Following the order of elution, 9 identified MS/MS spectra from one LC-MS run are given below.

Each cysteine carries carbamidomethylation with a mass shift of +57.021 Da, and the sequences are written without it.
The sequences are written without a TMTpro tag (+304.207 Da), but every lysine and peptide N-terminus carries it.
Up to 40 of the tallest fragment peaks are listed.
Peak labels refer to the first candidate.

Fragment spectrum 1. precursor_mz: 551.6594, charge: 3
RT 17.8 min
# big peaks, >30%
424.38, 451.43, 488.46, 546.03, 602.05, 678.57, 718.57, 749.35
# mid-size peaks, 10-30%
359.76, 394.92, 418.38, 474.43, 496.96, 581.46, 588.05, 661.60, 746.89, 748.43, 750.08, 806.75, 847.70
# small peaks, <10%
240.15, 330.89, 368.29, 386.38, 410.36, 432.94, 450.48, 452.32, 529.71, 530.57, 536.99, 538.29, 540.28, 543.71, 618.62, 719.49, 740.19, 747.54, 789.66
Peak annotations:
* 488.46 = b5^2+
* 451.43 = y1
* 546.03 = parent-H2O^3+
* 602.05 = b7^2+
* 424.38 = b4^2+
* 718.57 = b3
* 678.57 = y3
* 581.46 = b2
* 847.70 = b4
* 359.76 = b3^2+
* 806.75 = y4
* 661.60 = y3-NH3
* 418.38 = b1
* 536.99 = y6^2+
* 452.32 = y1 13C
* 618.62 = y7^2+
* 719.49 = b3 13C
* 789.66 = y4-NH3
Best hit: IYHEQQVK
ID confidence: 0.99

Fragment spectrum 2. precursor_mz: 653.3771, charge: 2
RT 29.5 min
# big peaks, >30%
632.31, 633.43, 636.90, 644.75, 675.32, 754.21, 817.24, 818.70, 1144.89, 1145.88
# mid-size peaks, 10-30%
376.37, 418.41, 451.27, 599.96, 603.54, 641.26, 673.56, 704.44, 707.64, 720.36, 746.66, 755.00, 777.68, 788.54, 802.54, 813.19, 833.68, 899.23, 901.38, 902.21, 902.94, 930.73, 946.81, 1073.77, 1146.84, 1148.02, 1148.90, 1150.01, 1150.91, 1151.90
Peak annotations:
* 644.75 = parent-H2O^2+
* 930.73 = y9
* 673.56 = y6
* 833.68 = b6
* 376.37 = b1
* 946.81 = b7
* 720.36 = b5
* 802.54 = y7
Best hit: AGAESILANR
ID confidence: 0.90

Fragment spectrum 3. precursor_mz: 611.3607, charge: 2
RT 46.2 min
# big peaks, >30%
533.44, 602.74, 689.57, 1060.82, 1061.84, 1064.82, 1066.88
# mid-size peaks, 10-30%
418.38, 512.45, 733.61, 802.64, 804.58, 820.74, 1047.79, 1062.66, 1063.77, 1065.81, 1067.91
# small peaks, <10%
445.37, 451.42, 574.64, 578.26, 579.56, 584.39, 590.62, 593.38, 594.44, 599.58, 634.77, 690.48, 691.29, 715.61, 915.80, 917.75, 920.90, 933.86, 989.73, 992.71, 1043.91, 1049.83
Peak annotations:
* 689.57 = y6
* 533.44 = b2
* 602.74 = parent-H2O^2+
* 804.58 = y7
* 1047.79 = b7
* 418.38 = b1
* 820.74 = b5
* 733.61 = b4
* 802.64 = b5-H2O
* 690.48 = y6 13C
* 915.80 = b6-H2O
* 715.61 = b4-H2O
Best hit: IDSLSLNR
ID confidence: 0.95

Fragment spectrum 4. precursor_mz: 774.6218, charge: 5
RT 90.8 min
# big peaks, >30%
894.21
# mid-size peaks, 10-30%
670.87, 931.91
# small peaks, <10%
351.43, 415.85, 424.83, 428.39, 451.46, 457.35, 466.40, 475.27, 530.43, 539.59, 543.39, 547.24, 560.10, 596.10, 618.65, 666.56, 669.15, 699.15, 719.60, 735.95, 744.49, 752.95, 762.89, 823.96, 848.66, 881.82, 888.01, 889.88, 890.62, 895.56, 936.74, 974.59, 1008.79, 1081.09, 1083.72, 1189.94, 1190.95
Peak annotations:
* 894.21 = y21^3+
* 931.91 = y22^3+
* 848.66 = b5
* 1190.95 = b8
* 451.46 = y1
* 719.60 = b4
* 618.65 = b3
* 974.59 = y23^3+
Best hit: LEATETQLPIYTPLTHHGELTGHFQGEIK
ID confidence: 0.90

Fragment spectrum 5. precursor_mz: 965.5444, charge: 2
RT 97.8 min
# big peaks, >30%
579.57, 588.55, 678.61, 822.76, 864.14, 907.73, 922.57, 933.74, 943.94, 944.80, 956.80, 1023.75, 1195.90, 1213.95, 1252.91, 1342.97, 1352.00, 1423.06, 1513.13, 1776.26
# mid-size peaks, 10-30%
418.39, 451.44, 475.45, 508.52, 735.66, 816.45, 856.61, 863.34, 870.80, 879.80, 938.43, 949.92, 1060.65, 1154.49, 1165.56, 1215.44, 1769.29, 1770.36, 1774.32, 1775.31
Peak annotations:
* 1252.91 = b9
* 1342.97 = y10
* 1023.75 = y7
* 678.61 = y4
* 1513.13 = y12
* 907.73 = b6
* 1195.90 = y9
* 1423.06 = b11
* 588.55 = b3
* 579.57 = y3
* 956.80 = parent-H2O^2+
* 1352.00 = b10
* 922.57 = y6
* 735.66 = b4
* 508.52 = y2
* 451.44 = y1
* 475.45 = b2
* 418.39 = b1
* 879.80 = a6
Best hit: LGIFGDTEDVAGK
ID confidence: 0.99

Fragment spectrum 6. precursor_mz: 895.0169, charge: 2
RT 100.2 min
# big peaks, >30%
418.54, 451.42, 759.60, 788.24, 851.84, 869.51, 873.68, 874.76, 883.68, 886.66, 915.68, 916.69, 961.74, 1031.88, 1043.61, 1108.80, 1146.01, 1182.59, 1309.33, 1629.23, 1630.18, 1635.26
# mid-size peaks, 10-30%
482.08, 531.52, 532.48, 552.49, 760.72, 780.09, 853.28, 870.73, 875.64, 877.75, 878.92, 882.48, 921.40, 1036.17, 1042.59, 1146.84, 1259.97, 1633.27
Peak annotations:
* 874.76 = b5
* 451.42 = y1
* 759.60 = b4
* 961.74 = b6
* 915.68 = y5
* 1108.80 = b7
* 418.54 = b1
* 1146.01 = y7
* 531.52 = b2
* 875.64 = b5 13C
* 552.49 = y2
* 760.72 = b4 13C
* 1146.84 = y7 13C
Best hit: LLLDDSFETK
ID confidence: 0.99

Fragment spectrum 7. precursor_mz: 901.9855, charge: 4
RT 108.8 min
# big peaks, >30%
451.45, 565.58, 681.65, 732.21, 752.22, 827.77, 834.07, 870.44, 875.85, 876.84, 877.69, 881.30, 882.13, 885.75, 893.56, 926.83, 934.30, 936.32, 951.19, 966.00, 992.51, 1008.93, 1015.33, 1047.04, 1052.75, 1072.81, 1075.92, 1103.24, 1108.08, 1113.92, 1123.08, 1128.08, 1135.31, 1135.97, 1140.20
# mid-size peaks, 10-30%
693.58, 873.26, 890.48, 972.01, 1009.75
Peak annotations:
* 1108.08 = y7
* 1123.08 = y15^2+
* 1135.97 = b8
* 565.58 = y2
* 451.45 = y1
* 693.58 = y3
Best hit: VFNNIGADLLTGSESENKEDGLQNK
ID confidence: 0.90

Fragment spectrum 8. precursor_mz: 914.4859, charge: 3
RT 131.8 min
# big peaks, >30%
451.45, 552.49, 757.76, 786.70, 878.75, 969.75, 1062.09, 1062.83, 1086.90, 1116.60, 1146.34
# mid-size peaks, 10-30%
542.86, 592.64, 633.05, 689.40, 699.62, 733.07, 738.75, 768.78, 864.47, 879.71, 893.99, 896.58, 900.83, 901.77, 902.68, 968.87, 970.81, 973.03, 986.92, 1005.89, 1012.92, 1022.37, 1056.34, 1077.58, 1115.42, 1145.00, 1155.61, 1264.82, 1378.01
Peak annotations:
* 878.75 = b13^2+
* 552.49 = y2
* 969.75 = b15-H2O^2+ or y6-NH3
* 1146.34 = b18^2+
* 786.70 = y4
* 451.45 = y1
* 1086.90 = b17-H2O^2+
* 699.62 = y3
* 689.40 = b10^2+
* 1022.37 = b16^2+
* 633.05 = b9^2+
* 733.07 = b11^2+
* 1264.82 = b9
Best hit: SAELSEDDLLSQYSLSFTK
ID confidence: 0.90

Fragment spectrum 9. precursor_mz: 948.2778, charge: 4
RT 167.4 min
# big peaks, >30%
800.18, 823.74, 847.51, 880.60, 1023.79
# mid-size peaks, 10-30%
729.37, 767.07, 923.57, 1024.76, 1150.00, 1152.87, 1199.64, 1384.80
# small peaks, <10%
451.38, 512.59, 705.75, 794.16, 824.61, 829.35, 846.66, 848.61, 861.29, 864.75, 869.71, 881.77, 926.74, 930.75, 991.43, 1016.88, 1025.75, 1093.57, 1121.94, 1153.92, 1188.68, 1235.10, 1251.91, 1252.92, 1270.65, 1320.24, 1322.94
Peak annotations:
* 1023.79 = y11
* 1024.76 = y11 13C
* 1152.87 = y12
* 1199.64 = b21^2+
* 1150.00 = b20^2+
* 1153.92 = y12 13C
* 1320.24 = b24^2+
* 1093.57 = b19^2+
* 1251.91 = y13
* 864.75 = b14^2+
* 1235.10 = b22^2+
* 926.74 = y10
* 512.59 = y11^2+
* 1270.65 = b23^2+
* 829.35 = b13^2+
* 1322.94 = y14
* 1252.92 = y13 13C
* 869.71 = y9
Best hit: GQPAPQPLHTLVLAAEEGALVAAVEPGPLADGAAVR
ID confidence: 0.90

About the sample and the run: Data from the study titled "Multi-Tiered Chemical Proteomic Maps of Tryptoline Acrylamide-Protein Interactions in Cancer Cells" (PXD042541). The biological material was derived from Homo sapiens. The digest was prepared with trypsin. Peptide fragmentation: CID. MS2 resolution: low (0.5 m/z tolerance).